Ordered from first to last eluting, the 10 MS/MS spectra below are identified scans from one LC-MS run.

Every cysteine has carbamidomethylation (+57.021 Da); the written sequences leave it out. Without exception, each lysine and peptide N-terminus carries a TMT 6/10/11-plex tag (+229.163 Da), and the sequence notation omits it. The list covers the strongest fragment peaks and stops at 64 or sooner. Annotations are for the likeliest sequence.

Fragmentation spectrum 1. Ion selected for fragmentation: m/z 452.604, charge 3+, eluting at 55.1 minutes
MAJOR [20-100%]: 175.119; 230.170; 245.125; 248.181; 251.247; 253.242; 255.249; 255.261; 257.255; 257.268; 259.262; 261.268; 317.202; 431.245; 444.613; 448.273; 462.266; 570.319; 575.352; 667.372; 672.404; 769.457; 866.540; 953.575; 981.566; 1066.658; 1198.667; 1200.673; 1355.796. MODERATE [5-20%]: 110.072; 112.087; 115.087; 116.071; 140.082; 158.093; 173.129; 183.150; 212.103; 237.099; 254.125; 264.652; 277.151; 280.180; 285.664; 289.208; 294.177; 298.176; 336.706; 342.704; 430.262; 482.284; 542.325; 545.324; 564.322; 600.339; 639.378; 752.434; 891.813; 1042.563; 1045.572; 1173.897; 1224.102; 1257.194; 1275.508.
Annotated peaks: 112.087: Imm-R-NH3 | 158.093: y_1-NH3 | 175.119: y_1 | 230.170: whole tag | 245.125: y_2-NH3 | 285.664: b_3-NH3++ | 289.208: a_1 | 294.177: b_3++ | 298.176: int PIS | 317.202: b_1 | 336.706: y_6++ | 342.704: b_4++ | 431.245: b_2 | 462.266: y_4 | 482.284: b_7-H2O++ | 570.319: b_3-NH3 | 575.352: y_5 | 667.372: b_4-NH3 | 672.404: y_6 | 752.434: y_7-NH3 | 769.457: y_7 | 953.575: a_7 | 981.566: b_7 | 1355.796: parent
Possible identities: {"SNRPPISISR": "confident"}
Mods: only the fixed ones
Monoisotopic mass: 1354.7884 Da

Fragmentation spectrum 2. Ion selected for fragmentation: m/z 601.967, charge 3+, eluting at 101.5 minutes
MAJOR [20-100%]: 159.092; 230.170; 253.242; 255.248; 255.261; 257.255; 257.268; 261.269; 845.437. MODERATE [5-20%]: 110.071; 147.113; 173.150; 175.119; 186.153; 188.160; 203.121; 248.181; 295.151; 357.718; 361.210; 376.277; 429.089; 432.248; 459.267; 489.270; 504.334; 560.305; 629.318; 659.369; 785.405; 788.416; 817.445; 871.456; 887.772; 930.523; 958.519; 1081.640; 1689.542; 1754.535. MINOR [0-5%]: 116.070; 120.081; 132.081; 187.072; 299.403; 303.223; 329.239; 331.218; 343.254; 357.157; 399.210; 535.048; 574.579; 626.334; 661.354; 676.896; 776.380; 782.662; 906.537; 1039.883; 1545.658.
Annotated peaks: 110.071: Imm-H | 159.092: Imm-W | 175.119: y_1 | 230.170: whole tag | 295.151: y_2-NH3 | 361.210: b_1 | 399.210: y_3 | 432.248: b_2 | 560.305: b_3 | 629.318: y_5 | 776.380: b_5 | 785.405: y_7
Possible identities: {"MAQESGWGVMVSHR": "fairly confident"}
Mods: only the fixed ones
Monoisotopic mass: 1802.8759 Da

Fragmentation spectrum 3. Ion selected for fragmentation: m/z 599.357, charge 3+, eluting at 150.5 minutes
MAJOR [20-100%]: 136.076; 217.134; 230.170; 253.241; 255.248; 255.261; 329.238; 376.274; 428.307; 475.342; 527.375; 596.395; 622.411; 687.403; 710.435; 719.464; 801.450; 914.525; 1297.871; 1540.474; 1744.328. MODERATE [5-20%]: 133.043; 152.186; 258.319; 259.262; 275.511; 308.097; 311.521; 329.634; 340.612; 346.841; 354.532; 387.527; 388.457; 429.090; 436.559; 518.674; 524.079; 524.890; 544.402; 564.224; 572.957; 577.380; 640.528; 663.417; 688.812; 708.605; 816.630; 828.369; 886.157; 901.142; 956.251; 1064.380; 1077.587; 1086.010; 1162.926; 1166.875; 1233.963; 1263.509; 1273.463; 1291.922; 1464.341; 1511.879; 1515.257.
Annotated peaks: 133.043: Imm-C(cam) | 136.076: Imm-Y | 230.170: whole tag | 329.238: b_1 | 376.274: y_1 | 428.307: b_2 | 475.342: y_2 | 527.375: b_3 | 622.411: y_3 | 687.403: b_4 | 719.464: y_4 | 801.450: b_5 | 914.525: b_6 | 1077.587: b_7
Possible identities: {"VVVCNLYPFVK": "confident"}
Mods: only the fixed ones
Monoisotopic mass: 1795.0472 Da

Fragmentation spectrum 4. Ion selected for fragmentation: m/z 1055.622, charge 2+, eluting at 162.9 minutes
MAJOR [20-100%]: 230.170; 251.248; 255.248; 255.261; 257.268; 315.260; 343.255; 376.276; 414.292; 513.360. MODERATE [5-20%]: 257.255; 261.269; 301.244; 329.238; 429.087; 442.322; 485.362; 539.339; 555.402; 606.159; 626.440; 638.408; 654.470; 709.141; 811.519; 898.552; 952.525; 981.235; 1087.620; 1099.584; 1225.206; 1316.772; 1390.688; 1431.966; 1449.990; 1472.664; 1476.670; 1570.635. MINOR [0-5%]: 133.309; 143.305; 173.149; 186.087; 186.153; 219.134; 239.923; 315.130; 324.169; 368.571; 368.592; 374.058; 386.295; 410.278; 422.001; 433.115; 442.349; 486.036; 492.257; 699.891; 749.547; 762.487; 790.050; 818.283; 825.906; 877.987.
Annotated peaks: 230.170: whole tag | 315.130: int GQE | 315.260: a_1 | 343.255: b_1 | 376.276: y_1 | 386.295: a_2 | 414.292: b_2 | 485.362: a_3 | 513.360: b_3 | 539.339: y_2 | 626.440: b_4 | 638.408: y_3 | 811.519: b_6 | 898.552: b_7 | 952.525: y_6
Possible identities: {"IAVIGQSLFGQEVYK": "confident"}
Mods: only the fixed ones
Monoisotopic mass: 2109.2240 Da

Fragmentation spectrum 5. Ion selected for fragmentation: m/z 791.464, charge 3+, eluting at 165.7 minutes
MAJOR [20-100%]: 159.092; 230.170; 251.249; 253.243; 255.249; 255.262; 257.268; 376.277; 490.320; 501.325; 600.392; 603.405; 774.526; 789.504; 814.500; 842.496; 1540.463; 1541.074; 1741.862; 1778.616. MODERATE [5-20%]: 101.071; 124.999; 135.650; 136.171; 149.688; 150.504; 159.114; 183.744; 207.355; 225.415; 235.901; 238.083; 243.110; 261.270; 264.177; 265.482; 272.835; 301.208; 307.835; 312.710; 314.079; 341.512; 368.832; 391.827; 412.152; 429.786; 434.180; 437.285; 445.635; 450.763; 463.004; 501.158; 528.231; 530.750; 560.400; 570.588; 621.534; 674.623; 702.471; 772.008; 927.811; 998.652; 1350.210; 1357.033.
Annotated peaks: 101.071: Imm-Q | 159.092: Imm-W | 230.170: whole tag | 301.208: b_1 | 376.277: y_1 | 490.320: y_2 | 501.325: b_3 | 600.392: b_4 | 603.405: y_3 | 702.471: y_4 | 789.504: y_5 | 814.500: a_6 | 842.496: b_6
Possible identities: {"AISVNQWGSQLGLSVLNK": "confident"}
Mods: only the fixed ones
Monoisotopic mass: 2371.3629 Da

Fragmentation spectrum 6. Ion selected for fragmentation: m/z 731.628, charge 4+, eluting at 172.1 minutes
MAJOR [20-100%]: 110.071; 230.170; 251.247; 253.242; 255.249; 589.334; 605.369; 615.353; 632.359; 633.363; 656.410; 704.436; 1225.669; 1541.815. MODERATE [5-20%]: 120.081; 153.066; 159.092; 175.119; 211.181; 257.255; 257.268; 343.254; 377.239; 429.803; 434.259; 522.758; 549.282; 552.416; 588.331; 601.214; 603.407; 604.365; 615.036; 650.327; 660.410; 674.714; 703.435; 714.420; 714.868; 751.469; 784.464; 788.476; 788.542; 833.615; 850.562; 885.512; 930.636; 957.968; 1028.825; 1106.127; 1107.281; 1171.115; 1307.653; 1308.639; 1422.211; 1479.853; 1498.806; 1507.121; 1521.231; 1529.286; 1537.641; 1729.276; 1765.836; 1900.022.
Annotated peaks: 110.071: Imm-H | 175.119: y_1 | 230.170: whole tag | 343.254: b_1 | 549.282: y_4 | 650.327: y_5 | 714.868: b_11++ | 1541.815: b_12
Possible identities: {"LTTPSYGDLNHLVSATMSGVTTCLR": "fairly confident"}
Mods: only the fixed ones
Monoisotopic mass: 2922.4782 Da

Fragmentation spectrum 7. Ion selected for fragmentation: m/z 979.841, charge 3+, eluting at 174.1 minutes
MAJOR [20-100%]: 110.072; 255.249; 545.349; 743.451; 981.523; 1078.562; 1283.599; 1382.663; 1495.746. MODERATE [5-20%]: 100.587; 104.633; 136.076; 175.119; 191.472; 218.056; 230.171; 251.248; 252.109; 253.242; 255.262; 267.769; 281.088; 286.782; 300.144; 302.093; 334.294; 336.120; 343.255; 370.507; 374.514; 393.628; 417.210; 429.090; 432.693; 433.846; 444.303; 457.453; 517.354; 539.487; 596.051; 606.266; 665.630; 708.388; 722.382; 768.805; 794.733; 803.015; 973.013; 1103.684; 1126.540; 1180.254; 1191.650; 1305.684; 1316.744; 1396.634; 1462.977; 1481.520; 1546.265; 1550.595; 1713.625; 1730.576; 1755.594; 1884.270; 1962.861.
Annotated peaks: 110.072: Imm-H | 136.076: Imm-Y | 175.119: y_1 | 230.171: whole tag | 252.109: int NH | 336.120: int YGD | 343.255: b_1 | 444.303: b_2 | 517.354: a_3 | 545.349: b_3 | 743.451: b_5 | 1078.562: b_8 | 1191.650: b_9 | 1283.599: y_12 | 1305.684: b_10 | 1382.663: y_13 | 1495.746: y_14
Possible identities: {"LTTPTYGDLNHLVSATMSGVTTCLR": "fairly confident"}
Mods: only the fixed ones
Monoisotopic mass: 2936.4939 Da

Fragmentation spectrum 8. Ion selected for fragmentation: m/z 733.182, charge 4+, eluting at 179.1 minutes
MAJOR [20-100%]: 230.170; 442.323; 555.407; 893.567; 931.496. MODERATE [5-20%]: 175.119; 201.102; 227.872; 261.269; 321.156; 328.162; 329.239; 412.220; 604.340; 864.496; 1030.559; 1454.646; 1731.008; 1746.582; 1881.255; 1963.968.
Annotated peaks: 175.119: y_1 | 230.170: whole tag | 328.162: int VGGN | 329.239: b_1 | 412.220: int PSLN | 442.323: b_2 | 555.407: b_3 | 604.340: y_5 | 893.567: b_7 | 931.496: y_9 | 1030.559: y_10
Possible identities: {"VIIPPGSILQPSLNAAVVGGNVLTSQR": "fairly confident"}
Mods: only the fixed ones
Monoisotopic mass: 2928.6963 Da

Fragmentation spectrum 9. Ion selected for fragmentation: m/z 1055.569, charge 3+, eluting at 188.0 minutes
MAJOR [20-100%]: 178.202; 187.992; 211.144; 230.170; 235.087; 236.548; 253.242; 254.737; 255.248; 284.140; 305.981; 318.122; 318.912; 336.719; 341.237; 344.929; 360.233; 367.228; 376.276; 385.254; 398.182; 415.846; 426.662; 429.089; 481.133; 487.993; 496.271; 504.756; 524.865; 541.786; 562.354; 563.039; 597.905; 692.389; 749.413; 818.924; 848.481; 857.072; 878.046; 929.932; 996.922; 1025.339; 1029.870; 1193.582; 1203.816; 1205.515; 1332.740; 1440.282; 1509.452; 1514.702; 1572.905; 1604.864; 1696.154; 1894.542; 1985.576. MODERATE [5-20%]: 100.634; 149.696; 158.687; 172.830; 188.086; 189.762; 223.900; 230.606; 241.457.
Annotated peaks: 230.170: whole tag | 367.228: b_1 | 376.276: y_1 | 398.182: int PWN | 496.271: b_2 | 504.756: b_7++ | 562.354: y_2 | 692.389: b_4 | 749.413: b_5 | 848.481: b_6 | 1193.582: b_9
Possible identities: {"HEPVGVCGQIIPWNFPLVMQAWK": "fairly confident"}
Mods: only the fixed ones
Monoisotopic mass: 3163.6869 Da

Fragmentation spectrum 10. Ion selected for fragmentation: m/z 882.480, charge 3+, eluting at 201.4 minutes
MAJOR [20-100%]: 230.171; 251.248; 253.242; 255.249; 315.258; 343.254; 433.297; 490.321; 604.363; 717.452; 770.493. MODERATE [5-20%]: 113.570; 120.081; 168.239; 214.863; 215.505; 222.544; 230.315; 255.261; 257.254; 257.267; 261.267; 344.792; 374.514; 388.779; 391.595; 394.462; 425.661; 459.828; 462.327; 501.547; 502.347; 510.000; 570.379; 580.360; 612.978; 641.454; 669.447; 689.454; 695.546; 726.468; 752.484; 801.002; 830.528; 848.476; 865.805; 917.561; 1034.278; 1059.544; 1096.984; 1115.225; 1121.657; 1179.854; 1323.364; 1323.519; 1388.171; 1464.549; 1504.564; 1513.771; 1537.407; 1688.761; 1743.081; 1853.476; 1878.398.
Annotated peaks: 120.081: Imm-F | 230.171: whole tag | 315.258: a_1 | 343.254: b_1 | 433.297: y_2 | 462.327: a_2 | 490.321: b_2 | 580.360: y_3 | 689.454: a_5 | 717.452: b_5 | 830.528: b_6 | 917.561: b_7
Possible identities: {"LFIGGLSFETNEDSLAAAFGK": "fairly confident"}
Mods: only the fixed ones
Monoisotopic mass: 2644.4154 Da

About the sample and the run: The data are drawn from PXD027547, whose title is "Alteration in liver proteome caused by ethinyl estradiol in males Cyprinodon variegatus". Sample source (organism): Cyprinodon variegatus. Digestion of the proteins employed trypsin. The experiment used LTQ Orbitrap Elite as its mass spectrometer.